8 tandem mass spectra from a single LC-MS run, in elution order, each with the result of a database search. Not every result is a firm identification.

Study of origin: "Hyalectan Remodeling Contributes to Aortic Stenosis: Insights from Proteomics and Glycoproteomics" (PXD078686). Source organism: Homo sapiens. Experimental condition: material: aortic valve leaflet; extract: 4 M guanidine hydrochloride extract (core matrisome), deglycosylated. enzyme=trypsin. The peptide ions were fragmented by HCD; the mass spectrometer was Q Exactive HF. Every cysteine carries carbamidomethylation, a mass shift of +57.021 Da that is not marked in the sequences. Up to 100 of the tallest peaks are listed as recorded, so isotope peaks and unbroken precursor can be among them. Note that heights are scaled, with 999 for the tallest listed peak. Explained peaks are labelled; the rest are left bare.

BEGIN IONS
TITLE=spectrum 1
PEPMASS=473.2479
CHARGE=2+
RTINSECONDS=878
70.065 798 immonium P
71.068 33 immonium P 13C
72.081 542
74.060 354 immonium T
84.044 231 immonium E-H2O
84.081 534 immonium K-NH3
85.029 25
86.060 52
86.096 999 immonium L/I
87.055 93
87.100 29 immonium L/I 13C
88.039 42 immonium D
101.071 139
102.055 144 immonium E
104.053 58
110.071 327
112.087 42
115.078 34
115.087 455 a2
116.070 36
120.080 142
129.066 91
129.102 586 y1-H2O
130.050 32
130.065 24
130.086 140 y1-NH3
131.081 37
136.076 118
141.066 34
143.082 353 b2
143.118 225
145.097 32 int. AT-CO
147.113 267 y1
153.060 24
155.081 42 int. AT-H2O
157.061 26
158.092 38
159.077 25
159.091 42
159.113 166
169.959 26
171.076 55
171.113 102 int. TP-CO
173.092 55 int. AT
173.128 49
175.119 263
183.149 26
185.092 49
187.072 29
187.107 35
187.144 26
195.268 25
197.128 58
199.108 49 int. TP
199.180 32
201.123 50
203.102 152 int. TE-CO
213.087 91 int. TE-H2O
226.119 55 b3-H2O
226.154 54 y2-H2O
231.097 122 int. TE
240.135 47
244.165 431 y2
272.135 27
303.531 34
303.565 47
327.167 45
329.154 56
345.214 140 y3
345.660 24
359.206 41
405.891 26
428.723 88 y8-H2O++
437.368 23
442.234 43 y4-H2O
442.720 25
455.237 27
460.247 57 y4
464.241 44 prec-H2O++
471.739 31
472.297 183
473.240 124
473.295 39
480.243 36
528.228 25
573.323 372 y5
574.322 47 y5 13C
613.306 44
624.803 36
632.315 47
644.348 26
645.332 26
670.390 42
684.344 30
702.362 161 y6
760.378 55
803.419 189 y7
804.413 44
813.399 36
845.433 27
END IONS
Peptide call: AATELDTPK
Confidence in the match: 99%
Next best: none in contention
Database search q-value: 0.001 | Neutral mass: 944.481 Da | Peptide ends: one end was not made by the enzyme

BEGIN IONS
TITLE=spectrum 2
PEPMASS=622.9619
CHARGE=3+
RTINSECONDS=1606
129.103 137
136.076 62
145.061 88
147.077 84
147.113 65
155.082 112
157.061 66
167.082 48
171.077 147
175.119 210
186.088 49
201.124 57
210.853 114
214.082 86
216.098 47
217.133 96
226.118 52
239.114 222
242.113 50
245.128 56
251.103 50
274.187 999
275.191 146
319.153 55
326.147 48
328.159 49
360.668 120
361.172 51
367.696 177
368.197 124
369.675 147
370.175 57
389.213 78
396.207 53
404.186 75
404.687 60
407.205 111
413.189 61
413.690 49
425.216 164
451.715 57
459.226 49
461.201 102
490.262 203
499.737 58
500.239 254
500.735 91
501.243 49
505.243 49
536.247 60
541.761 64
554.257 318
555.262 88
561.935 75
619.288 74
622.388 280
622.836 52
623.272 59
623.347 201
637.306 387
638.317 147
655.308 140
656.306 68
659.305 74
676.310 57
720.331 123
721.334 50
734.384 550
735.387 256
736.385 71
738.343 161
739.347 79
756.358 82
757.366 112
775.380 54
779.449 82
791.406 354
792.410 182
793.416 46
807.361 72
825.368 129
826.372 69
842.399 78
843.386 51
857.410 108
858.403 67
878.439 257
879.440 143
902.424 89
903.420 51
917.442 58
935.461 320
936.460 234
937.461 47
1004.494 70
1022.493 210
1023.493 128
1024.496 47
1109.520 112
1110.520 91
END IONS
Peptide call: unidentified
Neutral mass: 1865.864 Da

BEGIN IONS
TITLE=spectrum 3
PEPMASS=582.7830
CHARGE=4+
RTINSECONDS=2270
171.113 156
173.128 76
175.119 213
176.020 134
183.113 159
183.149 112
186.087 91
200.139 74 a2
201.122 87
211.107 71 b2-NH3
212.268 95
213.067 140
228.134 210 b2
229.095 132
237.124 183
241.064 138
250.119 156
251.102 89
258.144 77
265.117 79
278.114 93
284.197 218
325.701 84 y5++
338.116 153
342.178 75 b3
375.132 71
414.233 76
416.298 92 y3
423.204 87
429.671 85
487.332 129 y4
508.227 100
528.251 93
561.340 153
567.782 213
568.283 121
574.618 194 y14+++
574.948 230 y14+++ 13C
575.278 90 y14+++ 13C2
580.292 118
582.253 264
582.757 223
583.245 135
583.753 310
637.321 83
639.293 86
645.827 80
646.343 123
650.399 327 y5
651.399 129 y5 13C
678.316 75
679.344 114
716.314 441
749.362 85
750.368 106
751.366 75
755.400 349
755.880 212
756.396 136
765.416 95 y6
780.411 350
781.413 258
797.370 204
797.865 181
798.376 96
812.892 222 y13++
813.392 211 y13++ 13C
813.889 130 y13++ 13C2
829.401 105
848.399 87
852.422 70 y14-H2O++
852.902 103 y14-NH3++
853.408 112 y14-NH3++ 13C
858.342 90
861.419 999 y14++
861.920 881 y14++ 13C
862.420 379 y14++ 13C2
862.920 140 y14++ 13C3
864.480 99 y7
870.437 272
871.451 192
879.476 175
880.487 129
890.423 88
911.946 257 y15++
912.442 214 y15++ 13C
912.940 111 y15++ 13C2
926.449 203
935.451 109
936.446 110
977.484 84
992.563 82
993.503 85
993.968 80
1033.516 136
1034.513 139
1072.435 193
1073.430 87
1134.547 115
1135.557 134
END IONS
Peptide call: INNYTPDMNREDVDYAIRK picked at isotope +1
Confidence in the match: 99%
Next best: none in contention
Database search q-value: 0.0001 | Neutral mass: 2327.103 Da (M+1 peak)

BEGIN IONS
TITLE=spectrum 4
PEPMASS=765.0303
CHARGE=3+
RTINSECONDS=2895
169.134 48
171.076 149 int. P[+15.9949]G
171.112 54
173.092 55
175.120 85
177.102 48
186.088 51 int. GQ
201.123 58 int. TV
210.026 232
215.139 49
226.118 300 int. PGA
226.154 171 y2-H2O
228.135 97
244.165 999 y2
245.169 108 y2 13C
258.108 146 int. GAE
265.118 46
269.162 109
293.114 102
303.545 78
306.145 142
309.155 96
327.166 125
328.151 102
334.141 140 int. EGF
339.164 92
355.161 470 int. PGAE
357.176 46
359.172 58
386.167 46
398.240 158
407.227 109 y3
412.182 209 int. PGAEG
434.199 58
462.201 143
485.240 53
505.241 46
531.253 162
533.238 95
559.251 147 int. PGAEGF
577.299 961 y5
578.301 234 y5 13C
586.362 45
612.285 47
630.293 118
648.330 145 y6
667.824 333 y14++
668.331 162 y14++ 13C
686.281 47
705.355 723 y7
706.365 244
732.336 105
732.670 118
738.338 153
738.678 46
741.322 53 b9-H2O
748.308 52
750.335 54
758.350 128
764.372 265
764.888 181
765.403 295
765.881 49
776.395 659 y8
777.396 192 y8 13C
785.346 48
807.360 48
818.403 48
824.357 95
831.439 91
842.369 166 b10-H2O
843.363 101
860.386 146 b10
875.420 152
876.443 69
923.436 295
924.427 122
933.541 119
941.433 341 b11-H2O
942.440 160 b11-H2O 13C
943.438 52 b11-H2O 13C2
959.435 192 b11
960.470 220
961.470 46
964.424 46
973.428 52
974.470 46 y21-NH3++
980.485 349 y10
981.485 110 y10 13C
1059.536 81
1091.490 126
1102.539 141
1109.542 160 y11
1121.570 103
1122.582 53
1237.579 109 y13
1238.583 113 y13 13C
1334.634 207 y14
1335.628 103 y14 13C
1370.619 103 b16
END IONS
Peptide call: GVDGQTGSGTVPGAEGFAGAP[+15.9949]GYPK
Confidence in the match: 75%
Next best: other - 25%
Neutral mass: 2292.069 Da

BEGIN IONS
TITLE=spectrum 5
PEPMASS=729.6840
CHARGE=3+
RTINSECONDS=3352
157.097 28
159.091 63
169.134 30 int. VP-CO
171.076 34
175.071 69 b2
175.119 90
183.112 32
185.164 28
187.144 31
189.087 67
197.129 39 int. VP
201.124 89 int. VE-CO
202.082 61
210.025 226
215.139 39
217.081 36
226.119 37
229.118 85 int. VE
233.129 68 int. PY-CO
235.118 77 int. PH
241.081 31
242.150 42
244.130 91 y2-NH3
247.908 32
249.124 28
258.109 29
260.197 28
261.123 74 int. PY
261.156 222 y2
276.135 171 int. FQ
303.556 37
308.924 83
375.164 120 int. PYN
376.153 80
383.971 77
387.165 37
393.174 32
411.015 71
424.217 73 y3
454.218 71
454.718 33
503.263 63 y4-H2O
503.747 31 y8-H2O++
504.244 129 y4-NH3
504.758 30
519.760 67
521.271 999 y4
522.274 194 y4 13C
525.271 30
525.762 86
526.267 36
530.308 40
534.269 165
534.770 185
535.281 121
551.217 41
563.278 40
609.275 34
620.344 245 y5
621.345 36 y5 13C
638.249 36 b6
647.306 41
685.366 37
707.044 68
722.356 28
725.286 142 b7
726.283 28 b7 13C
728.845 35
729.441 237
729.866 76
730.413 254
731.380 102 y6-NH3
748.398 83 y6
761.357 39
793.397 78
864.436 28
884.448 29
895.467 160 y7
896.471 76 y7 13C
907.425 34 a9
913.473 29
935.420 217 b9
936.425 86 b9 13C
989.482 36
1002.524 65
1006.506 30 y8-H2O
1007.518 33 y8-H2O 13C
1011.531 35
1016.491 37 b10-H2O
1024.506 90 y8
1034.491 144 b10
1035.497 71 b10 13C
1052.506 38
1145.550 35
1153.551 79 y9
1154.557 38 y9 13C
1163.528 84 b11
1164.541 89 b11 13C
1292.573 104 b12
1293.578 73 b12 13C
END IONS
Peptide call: SSN[+0.9840]NPHSPIVEEFQVPYNK
Confidence in the match: 50%
Next best: SSNN[+0.9840]PHSPIVEEFQVPYNK - 45%
The peaks do not settle the modification site.
Neutral mass: 2186.030 Da

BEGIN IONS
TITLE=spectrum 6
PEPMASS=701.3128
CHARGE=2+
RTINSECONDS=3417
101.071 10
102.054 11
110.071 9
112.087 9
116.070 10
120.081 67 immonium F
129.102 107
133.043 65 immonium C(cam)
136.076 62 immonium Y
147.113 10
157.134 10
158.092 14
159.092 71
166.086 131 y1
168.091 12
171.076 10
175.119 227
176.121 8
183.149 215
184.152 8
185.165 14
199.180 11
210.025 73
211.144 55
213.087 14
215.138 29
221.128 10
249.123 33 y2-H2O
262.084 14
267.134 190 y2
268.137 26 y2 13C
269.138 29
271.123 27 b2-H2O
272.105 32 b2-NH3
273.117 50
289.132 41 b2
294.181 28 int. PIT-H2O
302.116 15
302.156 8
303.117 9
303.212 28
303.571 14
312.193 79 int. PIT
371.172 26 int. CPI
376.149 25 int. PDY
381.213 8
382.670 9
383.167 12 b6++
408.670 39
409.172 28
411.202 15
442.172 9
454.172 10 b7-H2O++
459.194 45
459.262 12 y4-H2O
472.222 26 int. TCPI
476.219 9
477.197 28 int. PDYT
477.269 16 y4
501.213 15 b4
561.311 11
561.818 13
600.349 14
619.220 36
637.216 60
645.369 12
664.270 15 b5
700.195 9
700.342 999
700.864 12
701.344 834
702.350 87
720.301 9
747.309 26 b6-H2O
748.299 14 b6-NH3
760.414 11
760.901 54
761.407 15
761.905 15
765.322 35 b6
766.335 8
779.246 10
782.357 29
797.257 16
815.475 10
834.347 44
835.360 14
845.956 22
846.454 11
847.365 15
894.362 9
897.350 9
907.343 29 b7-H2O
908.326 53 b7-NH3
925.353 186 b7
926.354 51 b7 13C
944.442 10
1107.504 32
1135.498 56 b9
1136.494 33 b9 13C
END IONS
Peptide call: KCPDYTCPITF
Confidence in the match: 99%
Next best: none in contention
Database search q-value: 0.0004 | Neutral mass: 1400.611 Da | Peptide ends: one end was not made by the enzyme

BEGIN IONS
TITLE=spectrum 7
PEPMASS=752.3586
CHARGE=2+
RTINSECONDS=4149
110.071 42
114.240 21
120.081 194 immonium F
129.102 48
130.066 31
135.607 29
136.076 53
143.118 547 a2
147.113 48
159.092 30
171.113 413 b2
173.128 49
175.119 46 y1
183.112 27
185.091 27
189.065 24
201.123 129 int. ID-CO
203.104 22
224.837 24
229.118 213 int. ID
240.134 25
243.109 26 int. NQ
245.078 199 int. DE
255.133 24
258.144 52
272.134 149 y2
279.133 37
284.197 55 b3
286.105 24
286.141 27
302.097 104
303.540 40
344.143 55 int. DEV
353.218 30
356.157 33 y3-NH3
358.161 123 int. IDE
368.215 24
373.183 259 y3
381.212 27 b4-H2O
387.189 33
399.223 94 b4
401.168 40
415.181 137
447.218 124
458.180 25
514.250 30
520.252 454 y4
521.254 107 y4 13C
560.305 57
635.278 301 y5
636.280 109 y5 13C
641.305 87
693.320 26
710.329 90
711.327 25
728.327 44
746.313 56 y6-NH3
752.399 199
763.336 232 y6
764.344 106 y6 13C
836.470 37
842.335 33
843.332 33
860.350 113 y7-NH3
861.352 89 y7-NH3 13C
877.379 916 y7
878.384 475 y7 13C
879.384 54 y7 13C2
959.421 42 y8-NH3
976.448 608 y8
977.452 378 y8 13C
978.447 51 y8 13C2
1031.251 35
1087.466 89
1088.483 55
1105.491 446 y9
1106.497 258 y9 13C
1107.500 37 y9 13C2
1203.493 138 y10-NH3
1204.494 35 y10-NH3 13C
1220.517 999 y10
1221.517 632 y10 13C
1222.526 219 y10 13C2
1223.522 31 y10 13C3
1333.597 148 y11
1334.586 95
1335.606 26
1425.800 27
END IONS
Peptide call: GLIDEVNQDFTN[-17.0265]R
Confidence in the match: 75%
Next best: other - 25%
Neutral mass: 1502.703 Da

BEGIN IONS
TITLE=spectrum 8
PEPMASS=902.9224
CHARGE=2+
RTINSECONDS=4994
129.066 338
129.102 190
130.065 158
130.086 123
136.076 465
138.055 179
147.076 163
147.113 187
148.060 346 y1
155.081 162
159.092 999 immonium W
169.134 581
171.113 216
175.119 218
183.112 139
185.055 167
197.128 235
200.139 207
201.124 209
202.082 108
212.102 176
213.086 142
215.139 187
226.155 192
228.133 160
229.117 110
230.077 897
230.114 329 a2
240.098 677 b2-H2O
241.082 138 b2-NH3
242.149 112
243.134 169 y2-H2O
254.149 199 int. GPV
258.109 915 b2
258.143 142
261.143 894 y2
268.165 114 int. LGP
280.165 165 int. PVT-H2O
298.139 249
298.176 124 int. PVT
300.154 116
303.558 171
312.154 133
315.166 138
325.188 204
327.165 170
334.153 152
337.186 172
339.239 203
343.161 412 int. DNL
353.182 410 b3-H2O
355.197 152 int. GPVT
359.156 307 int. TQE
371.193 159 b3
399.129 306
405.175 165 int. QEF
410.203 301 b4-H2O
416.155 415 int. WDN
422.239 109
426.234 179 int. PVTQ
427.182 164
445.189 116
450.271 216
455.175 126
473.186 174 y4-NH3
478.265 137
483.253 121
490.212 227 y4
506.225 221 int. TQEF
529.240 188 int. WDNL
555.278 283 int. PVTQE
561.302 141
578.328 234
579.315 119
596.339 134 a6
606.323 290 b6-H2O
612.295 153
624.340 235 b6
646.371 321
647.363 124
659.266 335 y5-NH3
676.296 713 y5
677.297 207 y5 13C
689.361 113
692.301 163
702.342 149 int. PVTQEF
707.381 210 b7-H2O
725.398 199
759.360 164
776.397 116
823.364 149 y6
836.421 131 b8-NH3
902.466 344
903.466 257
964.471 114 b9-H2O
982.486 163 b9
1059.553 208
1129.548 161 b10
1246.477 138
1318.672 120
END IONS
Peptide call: EQLGPVTQEFWDNLE
Confidence in the match: 99%
Next best: none in contention
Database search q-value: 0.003 | Neutral mass: 1803.830 Da | Peptide ends: one end was not made by the enzyme